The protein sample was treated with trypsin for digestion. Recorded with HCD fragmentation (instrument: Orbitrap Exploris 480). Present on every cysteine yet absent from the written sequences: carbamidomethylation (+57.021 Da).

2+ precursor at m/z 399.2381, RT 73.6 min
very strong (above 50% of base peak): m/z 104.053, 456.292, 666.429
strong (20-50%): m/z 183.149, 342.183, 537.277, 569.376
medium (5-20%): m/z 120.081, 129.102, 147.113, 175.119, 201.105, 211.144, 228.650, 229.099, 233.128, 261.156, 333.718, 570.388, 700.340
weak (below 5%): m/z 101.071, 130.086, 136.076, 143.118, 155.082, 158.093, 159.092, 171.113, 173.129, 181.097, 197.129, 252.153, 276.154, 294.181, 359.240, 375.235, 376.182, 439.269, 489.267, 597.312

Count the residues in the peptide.
7 residues.

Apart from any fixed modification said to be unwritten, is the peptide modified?
No reportable modification.

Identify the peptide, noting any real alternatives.
MPLPALR, 95%

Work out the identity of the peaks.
{"Imm-M": 104.053, "y1-NH3": 158.093, "y1": 175.119, "int(PL-CO)": 183.149, "a2": 201.105, "int(PL)": 211.144, "y4++": 228.650, "b2": 229.099, "y6++": 333.718, "b3": 342.183, "y3": 359.240, "y4-NH3": 439.269, "y4": 456.292, "y5": 569.376, "y6": 666.429}

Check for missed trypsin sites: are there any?
Missed cleavages: none.

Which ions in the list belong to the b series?
b2 and b3.

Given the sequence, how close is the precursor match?
Theoretical m/z = 399.2387, thus error = -1.6 ppm.